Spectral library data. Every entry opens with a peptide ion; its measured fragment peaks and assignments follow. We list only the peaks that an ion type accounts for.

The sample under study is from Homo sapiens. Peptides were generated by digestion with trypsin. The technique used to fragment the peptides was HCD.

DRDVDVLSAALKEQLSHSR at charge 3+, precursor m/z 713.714
-----
856.430 (100) [y7+]
1042.520 (65) [b10+]
984.527 (55) [y8+]
601.260 (51) [b5+]
700.330 (51) [b6+]
727.385 (44) [y6+]
486.241 (33) [y4+]
1155.604 (33) [b11+]
1014.527 (27) [a10+]
1127.615 (24) [a11+]
599.327 (23) [y5+]
971.487 (23) [b9+]
882.438 (23) [b8-H2O+]
1097.612 (21) [y9+]
813.410 (20) [b7+]
900.441 (16) [b8+]
175.120 (13) [y1+]
477.238 (13) [b9-H2O++]
944.491 (11) [a9+ M+1]
839.401 (11) [y7-NH3+]
450.726 (10) [b8++]
492.766 (10) [y8++]
1169.648 (10) [y10+ M+1]
708.040 (9) [precursor-NH3+++]
967.503 (9) [y8-NH3+]
1168.646 (9) [y10+]
943.490 (9) [a9+]
225.099 (9) [int SH]
441.720 (9) [b8-H2O++]
399.211 (9) [y3+]
201.123 (6) [int LS]
838.421 (5) [y7-H2O+]
549.312 (5) [y9++]
1239.694 (4) [y11+]
1326.715 (4) [y12+]
262.152 (4) [y2+]
185.128 (4) [int AL]
770.910 (4) [b14++]
-----
Confidence: confident, 99%